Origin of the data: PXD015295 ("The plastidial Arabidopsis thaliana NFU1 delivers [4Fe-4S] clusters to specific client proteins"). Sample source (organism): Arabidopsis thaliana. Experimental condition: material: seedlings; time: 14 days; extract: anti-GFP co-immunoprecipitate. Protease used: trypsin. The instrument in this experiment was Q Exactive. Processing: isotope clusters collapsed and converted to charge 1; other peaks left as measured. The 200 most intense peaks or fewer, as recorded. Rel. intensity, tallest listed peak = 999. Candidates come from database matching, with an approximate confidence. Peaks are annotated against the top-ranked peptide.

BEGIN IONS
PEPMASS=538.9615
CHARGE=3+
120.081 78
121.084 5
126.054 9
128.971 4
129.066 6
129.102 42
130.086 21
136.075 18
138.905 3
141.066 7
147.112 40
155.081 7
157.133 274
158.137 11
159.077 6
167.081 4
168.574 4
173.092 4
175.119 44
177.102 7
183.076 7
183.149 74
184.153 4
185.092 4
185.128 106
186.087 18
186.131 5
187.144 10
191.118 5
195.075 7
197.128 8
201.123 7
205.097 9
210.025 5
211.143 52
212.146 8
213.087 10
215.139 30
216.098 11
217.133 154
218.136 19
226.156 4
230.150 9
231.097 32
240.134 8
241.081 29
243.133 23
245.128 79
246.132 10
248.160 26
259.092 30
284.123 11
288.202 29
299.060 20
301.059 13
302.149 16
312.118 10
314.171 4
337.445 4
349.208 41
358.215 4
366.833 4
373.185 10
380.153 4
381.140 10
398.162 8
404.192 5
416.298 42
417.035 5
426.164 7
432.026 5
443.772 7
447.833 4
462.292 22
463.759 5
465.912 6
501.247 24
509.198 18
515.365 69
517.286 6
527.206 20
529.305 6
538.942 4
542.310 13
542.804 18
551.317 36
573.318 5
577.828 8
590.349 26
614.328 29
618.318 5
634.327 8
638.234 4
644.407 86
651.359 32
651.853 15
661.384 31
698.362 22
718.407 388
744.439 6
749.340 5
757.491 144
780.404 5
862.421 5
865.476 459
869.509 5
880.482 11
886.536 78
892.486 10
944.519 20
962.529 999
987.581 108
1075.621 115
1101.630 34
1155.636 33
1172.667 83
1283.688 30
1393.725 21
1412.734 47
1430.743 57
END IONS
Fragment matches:
157.133  a2
757.491  y6
987.581  y8
185.128  b2
644.407  y5
1172.667  y10
886.536  y7
515.365  y4
1430.743  y12
1412.734  y12-H2O
175.119  y1
416.298  y3
551.317  y9 2+
1101.630  y9
1155.636  y10-NH3
651.359  y11 2+
1283.688  y11-H2O
288.202  y2
542.804  y9-NH3 2+
542.310  y9-H2O 2+
158.137  a2 isotope
577.828  y10-H2O 2+
443.772  y7 2+
869.509  y7-NH3
186.131  b2 isotope
314.171  b3
Call: ALEEANTELEVKIR (0.99)
Mods: none | Theoretical neutral mass: 1613.8625 Da | Precursor mass error: +0.1 ppm | Share of listed intensity explained: 29% | Backbone bonds with an ion: 12 of 13 | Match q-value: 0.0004 | Species: Homo sapiens | Observed mass: 1613.863 Da | Order not shown by the fragments: A1-L2